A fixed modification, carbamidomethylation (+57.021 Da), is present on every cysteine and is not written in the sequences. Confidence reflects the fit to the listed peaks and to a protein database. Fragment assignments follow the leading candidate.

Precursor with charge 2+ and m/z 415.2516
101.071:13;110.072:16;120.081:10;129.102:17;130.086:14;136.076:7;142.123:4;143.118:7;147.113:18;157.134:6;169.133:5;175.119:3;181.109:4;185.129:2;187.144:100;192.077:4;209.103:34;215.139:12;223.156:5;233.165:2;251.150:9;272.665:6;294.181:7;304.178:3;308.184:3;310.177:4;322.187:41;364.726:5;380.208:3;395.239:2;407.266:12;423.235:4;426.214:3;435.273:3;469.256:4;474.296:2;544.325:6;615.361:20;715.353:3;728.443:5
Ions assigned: 147.113: y1 +K, 294.181: y2 +F, 407.266: y3 +L, 544.325: y4 +H, 272.665: y4++, 615.361: y5 +A, 308.184: y5++, 728.443: y6 +L, 364.726: y6++, 215.139: b2 +TL, 423.235: b4 +AH, 129.102: y1-H2O, 130.086: y1-NH3, 187.144: a2, 395.239: a4, 157.134: internal LA-CO, 181.109: internal AH-CO, 185.129: internal LA, 209.103: internal AH, 223.156: internal HL-CO, 251.150: internal HL, 322.187: internal LAH, 435.273: internal LAHL, 469.256: internal AHLF, 110.072: imm(H), 120.081: imm(F)
Ranked matches:
- TLAHLFK (99%)
Modified residues: none | Molecular formula: C40H64N10O9 | Backbone bonds with an ion: 6 of 6

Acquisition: Digestion was done with trypsin. Fragmentation: HCD; instrument: Q Exactive HF.